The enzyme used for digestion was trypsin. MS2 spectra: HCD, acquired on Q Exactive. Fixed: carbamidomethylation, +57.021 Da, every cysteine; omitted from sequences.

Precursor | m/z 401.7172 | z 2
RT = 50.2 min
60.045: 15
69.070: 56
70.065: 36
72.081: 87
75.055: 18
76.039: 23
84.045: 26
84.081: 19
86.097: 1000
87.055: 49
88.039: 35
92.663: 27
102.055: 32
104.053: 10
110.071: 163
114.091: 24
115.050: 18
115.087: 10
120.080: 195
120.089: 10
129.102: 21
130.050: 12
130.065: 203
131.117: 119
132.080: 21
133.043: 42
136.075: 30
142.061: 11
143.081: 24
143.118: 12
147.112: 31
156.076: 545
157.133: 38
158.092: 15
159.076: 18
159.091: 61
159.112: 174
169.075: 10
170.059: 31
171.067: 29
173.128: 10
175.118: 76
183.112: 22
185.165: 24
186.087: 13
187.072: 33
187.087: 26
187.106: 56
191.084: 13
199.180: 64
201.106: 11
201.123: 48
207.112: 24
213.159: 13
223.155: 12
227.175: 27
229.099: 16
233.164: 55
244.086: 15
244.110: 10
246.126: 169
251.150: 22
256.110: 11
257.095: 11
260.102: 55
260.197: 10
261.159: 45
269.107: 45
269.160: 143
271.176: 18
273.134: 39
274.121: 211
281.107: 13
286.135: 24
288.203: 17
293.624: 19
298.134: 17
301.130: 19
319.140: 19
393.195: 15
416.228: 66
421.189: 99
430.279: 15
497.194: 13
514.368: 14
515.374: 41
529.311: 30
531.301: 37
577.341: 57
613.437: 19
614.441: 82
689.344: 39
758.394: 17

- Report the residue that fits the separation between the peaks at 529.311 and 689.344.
  Here the gap is 160.033, a match for cysteine (C) with carbamidomethylation with its residue mass of 160.031.

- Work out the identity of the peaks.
  * 175.118 = y1 +R
* 416.228 = y4 +PGS
* 529.311 = y5 +L
* 689.344 = y6 +C
* 274.121 = b2 +LC
* 158.092 = y1-NH3
* 256.110 = b2-H2O
* 246.126 = a2
* 60.045 = imm. S
* 70.065 = imm. P
* 86.097 = imm. L/I
* 133.043 = imm. C(cam)

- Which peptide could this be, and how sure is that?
  LCLPGSR - high

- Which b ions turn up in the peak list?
  b2.

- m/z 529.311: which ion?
  The peak at m/z 529.311 belongs to y5, i.e. the last 5 residues (LPGSR), charge 1+.

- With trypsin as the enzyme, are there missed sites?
  No site was missed.